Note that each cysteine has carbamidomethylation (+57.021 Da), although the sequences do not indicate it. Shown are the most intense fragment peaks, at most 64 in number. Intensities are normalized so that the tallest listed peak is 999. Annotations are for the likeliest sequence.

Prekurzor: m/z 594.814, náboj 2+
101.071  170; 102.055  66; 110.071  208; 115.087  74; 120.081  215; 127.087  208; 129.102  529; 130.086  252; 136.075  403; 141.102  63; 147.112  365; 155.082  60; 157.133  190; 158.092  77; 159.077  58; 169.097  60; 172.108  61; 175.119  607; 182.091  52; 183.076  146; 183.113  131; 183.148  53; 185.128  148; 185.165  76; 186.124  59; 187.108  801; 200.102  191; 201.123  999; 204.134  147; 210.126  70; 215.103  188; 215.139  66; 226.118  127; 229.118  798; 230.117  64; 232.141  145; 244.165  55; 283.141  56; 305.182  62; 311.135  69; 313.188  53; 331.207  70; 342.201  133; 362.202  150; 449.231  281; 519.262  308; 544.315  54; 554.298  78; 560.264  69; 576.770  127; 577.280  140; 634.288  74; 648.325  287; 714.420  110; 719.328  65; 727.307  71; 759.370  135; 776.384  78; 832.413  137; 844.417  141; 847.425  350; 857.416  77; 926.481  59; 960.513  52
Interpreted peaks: y1 = 147.112, y2 = 204.134, y3 = 305.182, y4 = 362.202, y5 = 449.231, y7 = 648.325, y8 = 776.384, y9 = 847.425, y10 = 960.513, b2 = 229.118, b3 = 342.201, y1-18 = 129.102, y1-17 = 130.086, y2-18 = 186.124, y2-17 = 187.108, y6-17 = 560.264, y8-17 = 759.370, a2 = 201.123, int. IA-28 = 157.133, int. GT = 159.077, int. AQ-28 = 172.108, int. IA = 185.128, int. AQ = 200.102, int. IAQ = 313.188, immonium Q = 101.071
Interpretation: DLIAQAQSGTGK, 99%
Molecular formula: C49H85N15O19; Explained intensity: 57%; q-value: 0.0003; Protein: RNA helicase (PHATR_25743, B5Y531); Position in protein: 80-91; Protein's organism: Phaeodactylum tricornutum; Precursor neutral mass: 1187.613 Da; Order not fixed by the main ion series: D1-L2, A6-Q7

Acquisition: Organism(s): Phaeodactylum tricornutum. Conditions of this sample: strain: Pt1 CCMP2561; material: cells; time: 7 days. The proteins were cleaved with trypsin. The instrument was Q Exactive HF, and the fragmentation method was HCD.